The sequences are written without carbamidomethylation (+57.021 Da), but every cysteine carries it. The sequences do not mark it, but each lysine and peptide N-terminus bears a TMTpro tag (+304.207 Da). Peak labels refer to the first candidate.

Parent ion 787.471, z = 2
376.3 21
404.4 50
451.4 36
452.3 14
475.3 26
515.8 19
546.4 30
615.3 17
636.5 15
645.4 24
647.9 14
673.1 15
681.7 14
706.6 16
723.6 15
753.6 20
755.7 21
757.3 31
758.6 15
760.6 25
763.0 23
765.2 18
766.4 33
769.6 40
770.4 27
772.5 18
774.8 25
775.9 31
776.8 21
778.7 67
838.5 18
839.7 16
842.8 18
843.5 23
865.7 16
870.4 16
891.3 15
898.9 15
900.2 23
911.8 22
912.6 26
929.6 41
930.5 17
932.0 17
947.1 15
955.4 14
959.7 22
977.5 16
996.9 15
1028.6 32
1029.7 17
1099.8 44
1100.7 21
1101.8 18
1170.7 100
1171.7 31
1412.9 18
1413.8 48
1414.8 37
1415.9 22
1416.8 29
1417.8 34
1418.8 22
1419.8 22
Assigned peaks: 1170.7 is y13; 778.7 is prec-H2O++; 404.4 is b1; 1099.8 is y12; 929.6 is y10; 1028.6 is y11; 1171.7 is y13 isotope; 546.4 is b3; 475.3 is b2; 645.4 is b4; 959.7 is b7; 1100.7 is y12 isotope; 376.3 is a1; 930.5 is y10 isotope; 615.3 is y7; 1029.7 is y11 isotope
Match: VAAVSNIAAAAVGR
Probability correct: 99%
Other contenders: none found
Modifications: only the fixed ones; Calculated mass: 1572.9272 Da; Bonds covered: 5 of 13; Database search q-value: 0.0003; From protein: Pyridoxal-dependent decarboxylase domain-containing protein 1 (Pdxdc1, A0A1W2Q6L1); Protein positions: 444-457; Species: Rattus norvegicus; Precursor neutral mass: 1572.927 Da; Order taken from the database: S5-I7, A8-R14

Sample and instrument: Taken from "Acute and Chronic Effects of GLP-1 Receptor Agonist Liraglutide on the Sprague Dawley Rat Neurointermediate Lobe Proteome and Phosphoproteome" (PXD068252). Sampled organism(s): Rattus norvegicus. Sample details: material: neurointermediate lobe of pituitary; strain: Sprague Dawley; fraction: 12. Protease used: trypsin. Note that the data were acquired on Orbitrap Fusion Lumos with CID fragmentation. The fragment scans are low resolution (about ±0.5 m/z).